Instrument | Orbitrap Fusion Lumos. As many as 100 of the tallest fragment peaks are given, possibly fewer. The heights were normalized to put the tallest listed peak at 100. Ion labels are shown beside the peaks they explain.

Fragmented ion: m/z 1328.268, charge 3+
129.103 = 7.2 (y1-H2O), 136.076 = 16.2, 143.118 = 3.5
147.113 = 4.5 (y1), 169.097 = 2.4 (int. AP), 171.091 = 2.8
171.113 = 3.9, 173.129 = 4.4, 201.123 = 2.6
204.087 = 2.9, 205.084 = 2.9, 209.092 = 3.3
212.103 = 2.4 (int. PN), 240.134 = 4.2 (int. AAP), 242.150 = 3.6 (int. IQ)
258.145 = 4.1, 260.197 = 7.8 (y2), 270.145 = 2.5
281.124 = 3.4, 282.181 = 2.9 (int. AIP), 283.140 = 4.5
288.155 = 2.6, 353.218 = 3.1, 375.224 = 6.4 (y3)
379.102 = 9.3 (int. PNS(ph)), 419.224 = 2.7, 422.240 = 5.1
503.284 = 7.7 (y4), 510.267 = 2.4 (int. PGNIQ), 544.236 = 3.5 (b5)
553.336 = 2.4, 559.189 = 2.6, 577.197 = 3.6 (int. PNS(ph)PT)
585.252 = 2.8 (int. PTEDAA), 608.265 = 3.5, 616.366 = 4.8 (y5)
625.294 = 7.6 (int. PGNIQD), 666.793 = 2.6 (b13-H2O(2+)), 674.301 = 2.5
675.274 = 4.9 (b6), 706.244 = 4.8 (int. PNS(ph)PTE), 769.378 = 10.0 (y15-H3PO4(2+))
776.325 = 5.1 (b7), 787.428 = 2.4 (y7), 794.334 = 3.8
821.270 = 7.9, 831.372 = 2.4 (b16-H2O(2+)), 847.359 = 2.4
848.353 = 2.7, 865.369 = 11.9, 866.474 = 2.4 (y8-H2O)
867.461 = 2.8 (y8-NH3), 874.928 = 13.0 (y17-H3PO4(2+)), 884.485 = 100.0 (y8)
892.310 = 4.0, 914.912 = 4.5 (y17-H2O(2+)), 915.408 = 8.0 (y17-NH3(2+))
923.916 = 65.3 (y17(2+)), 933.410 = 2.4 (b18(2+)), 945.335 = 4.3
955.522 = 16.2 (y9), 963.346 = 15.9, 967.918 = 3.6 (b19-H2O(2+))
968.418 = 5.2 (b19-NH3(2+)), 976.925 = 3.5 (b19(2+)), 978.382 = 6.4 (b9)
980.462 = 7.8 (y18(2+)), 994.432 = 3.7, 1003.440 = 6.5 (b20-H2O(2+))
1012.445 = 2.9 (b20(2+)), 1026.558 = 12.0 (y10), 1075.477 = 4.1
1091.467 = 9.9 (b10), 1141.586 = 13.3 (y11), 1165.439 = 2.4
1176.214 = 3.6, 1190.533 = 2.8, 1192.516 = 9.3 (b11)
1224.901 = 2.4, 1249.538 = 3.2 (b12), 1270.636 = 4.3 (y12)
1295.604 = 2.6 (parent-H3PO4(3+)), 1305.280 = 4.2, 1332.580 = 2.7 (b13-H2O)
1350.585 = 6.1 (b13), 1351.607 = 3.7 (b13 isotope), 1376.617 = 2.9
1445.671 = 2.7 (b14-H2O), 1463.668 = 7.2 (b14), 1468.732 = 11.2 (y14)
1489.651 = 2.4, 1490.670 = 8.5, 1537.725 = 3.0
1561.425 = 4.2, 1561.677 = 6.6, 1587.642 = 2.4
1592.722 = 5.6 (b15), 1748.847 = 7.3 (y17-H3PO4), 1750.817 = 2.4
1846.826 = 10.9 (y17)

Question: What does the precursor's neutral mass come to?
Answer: 3981.782 Da, calculated as (m/z − 1.00728) × 3.

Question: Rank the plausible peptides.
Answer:
1. KDNADMTSDLTGTIESADSAIPNS(ph)PTEDAAPGNIQDLK: very strong

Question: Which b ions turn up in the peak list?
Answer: b5, b6, b7, b9, b10, b11, b12, b13, b14, b15, b18, b19 and b20.

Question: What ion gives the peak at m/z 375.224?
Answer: You are looking at y3 at m/z 375.224, which corresponds to the last 3 residues (DLK), charge 1+.

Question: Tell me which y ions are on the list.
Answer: y1, y2, y3, y4, y5, y7, y8, y9, y10, y11, y12, y14, y17 and y18.

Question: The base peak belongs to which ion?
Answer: Peak m/z 884.485 -> y8: the last 8 residues (PGNIQDLK), charge 1+.